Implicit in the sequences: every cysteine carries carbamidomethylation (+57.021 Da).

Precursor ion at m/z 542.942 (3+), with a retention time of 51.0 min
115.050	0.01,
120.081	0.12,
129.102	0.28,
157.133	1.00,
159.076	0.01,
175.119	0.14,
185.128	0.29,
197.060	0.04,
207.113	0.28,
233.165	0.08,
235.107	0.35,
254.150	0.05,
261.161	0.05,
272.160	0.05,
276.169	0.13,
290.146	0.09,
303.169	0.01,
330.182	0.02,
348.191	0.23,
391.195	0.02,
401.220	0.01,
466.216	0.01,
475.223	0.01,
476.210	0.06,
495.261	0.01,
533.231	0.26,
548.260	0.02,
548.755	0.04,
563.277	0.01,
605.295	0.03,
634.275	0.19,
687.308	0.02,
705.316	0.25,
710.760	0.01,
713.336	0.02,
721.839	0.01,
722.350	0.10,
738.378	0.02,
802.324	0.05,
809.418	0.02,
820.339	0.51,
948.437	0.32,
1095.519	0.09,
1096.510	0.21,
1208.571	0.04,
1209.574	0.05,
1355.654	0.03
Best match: AISFLFKDATGGEDR
Posterior probability: 99%
Modifications: none; Calculated monoisotopic mass: 1625.8049 Da; Share of listed intensity explained: 84%; Source protein: APP protein (app, Q50JB7); Position in protein: 92-106; Organism: Sordaria macrospora; Order not shown by the fragments: A1-I2, F4-L5, G12-E13
Ions assigned: y1 = 175.119; y2 = 290.146; y4 = 476.210; y5 = 533.231; y6 = 634.275; y7 = 705.316; y8 = 820.339; y9 = 948.437; y10 = 1095.519; y10²⁺ = 548.260; y12 = 1355.654; y13²⁺ = 721.839; b2 = 185.128; b3 = 272.160; y7-H2O = 687.308; y8-H2O = 802.324; y13-NH3²⁺ = 713.336; b3-H2O = 254.150; b4-H2O = 401.220; a2 = 157.133; int GG = 115.050; int TG = 159.076; int SF-CO = 207.113; int FL-CO = 233.165; int SF = 235.107; int FL = 261.161; int FK = 276.169; int ISF-H2O = 330.182; int ISF = 348.191; int FKD = 391.195; int SFLF = 495.261; imm F = 120.081

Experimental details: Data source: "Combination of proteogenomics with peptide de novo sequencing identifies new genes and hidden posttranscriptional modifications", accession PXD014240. The analysed material came from Sordaria macrospora. Experimental condition: strain: R19027 (wild type); genotype: wild type; genome: PRJNA391581; material: mycelium; time: 7 days; medium: BMM liquid medium; method: trypsin digestion, pH 8. The digesting enzyme was trypsin.